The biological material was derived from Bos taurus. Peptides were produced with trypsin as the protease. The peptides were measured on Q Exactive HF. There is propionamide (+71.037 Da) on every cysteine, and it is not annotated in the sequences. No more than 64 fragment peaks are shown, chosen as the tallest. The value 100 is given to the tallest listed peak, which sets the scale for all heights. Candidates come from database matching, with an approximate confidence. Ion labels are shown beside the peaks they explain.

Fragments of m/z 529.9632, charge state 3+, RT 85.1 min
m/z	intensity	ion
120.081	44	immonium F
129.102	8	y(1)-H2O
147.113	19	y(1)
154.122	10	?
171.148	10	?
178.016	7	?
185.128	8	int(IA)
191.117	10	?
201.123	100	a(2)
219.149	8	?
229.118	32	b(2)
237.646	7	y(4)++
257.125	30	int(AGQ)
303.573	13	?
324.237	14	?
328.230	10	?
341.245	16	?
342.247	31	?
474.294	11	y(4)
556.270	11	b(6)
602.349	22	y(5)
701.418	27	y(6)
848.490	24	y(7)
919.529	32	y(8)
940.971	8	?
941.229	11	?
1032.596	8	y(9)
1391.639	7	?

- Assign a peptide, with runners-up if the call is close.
  DIAGQALAFVQDLVK
P(correct): 99%

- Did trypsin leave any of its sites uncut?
  There are none.

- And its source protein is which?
  Protein phosphatase 1 regulatory subunit 21 (PPP1R21, A5D7H6), residues 254 to 268.